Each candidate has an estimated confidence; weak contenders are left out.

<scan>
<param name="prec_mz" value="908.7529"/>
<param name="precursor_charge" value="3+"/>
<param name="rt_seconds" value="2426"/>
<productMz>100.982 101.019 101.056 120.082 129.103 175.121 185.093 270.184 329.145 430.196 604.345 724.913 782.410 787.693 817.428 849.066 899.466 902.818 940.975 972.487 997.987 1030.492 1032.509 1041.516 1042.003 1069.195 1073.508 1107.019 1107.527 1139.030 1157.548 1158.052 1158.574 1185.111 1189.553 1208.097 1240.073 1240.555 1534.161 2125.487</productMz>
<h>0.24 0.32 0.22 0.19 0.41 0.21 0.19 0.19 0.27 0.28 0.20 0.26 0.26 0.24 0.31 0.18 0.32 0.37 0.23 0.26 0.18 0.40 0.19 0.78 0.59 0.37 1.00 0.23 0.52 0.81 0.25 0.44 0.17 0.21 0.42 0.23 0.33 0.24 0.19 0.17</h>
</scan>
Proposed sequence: SGTTTMSDM(+15.99)YASMDRVAEAVLSAGTR (highly likely)
Mods: oxidation on M9 | Molecular formula: C109H182N32O43S3 | Precursor mass error: +6.2 ppm | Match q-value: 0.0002 | Source protein: 5-methylthioadenosine/S-adenosylhomocysteine deaminase (mtaD, A0A8S0W4Z5) | Position in protein: 117-142 | Observed mass: 2723.237 Da | Order not shown by the fragments: S1-T3, S7-D8, M9-Y10, A11-V20, L21-T25
Explained peaks:
  175.121 y_1 +R
  604.345 y_6
  817.428 y_16++
  972.487 y_18++ +M(+15.99)Y
  1073.508 y_20++ +SD
  1139.030 y_21++ +M
  1189.553 y_22++ +T
  1240.073 y_23++ +T
  1041.516 y_20-CH4SO++
  1157.548 y_22-CH4SO++
  329.145 b_4-H2O
  430.196 b_5-H2O
  1158.052 y_22-CH4SO++ isotope

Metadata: The sample material stems from Acididesulfobacillus acetoxydans. Sample conditions: strain: DSM 29876; material: cells; medium: anoxic basal medium with glycerol and yeast extract; time: mid-exponential phase; treatment: nitrate as electron acceptor (20 mM nitrate). enzyme=trypsin. The mass spectrometer used was Orbitrap Exploris 480, with HCD as the fragmentation method.